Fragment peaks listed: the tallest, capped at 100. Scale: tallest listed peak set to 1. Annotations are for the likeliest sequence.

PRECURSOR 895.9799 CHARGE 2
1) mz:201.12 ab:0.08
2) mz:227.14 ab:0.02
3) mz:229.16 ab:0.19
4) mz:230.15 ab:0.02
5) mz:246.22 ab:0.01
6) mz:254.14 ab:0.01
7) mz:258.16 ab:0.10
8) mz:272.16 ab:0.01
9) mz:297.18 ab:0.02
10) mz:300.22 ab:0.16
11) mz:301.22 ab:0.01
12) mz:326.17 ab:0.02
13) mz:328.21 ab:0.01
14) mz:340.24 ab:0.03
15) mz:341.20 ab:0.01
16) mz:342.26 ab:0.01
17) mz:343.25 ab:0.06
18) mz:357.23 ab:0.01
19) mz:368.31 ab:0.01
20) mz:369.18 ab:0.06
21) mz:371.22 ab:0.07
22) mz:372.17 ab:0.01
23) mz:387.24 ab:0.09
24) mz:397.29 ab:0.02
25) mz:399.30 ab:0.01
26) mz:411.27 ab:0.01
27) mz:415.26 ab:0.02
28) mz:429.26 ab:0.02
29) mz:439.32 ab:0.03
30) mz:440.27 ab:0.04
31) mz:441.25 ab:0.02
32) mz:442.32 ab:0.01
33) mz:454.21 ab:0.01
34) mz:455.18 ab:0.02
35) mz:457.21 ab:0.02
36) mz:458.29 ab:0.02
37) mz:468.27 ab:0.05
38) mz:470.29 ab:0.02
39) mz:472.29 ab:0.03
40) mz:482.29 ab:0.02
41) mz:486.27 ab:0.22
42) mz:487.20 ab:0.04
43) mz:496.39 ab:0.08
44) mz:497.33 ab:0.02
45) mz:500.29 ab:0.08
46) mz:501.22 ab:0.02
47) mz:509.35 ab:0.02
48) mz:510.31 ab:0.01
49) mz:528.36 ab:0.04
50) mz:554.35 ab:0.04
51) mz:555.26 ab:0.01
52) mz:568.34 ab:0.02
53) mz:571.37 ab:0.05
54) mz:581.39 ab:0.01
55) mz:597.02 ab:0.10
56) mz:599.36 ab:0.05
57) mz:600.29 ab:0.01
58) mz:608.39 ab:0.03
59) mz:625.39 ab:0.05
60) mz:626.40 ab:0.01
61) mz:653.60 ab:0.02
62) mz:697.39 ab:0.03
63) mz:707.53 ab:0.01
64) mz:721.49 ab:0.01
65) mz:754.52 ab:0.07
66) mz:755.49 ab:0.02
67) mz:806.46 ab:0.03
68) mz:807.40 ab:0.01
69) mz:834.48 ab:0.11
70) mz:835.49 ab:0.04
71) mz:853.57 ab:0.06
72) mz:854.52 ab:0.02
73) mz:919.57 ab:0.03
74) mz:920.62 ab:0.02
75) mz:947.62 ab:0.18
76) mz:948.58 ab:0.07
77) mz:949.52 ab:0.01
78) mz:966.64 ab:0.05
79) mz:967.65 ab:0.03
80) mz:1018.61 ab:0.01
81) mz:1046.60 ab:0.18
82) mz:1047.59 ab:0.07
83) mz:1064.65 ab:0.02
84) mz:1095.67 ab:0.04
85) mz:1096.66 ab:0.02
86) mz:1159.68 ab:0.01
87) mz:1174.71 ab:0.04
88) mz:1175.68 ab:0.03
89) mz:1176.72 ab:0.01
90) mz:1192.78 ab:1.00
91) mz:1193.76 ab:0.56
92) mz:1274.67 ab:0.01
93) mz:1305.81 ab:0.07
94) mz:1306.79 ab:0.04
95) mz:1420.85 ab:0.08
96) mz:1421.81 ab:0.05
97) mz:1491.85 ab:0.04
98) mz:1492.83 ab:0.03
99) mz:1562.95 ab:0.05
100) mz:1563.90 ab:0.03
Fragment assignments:
y4: 496.39
y5 +E: 625.39
y6 +E: 754.52
y7 +V: 853.57
y8 +L: 966.64
y9 +E: 1095.67
y10 +P: 1192.78
y10++: 597.02
y11 +I: 1305.81
y11++: 653.60
y12 +D: 1420.85
y13 +A: 1491.85
y14 +A: 1562.95
b2 +VE: 229.16
b3 +A: 300.22
b4 +A: 371.22
b5 +D: 486.27
b6 +I: 599.36
y5-NH3: 608.39
y10-H2O: 1174.71
b5-H2O: 468.27
a2: 201.12
a4: 343.25
a5: 458.29
a6: 571.37
b4 isotope: 372.17
b5 isotope: 487.20
y4 isotope: 497.33
b6 isotope: 600.29
y5 isotope: 626.40
y6 isotope: 755.49
y7 isotope: 854.52
y8 isotope: 967.65
y9 isotope: 1096.66
y10 isotope: 1193.76
y11 isotope: 1306.79
y12 isotope: 1421.81
y13 isotope: 1492.83
y14 isotope: 1563.90
Likeliest peptide: VEAADIPELVEEHLVK, 99%
Modified residues: none
Monoisotopic mass: 1789.9462 Da
Explained intensity: 65%
Backbone bonds with an ion: 11 of 15
Observed mass: 1789.945 Da

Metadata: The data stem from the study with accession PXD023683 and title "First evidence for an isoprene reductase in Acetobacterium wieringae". The sample: organism: enrichment culture (Acetobacterium wieringae and Comamonas sp.); material: cells; medium: H2/bicarbonate minimal medium; treatment: no isoprene; time: 10 days. The protein sample was treated with trypsin for digestion. Spectra were recorded on Orbitrap Fusion Lumos using HCD fragmentation. Fragments were measured at unit resolution, so match them within 0.5 m/z.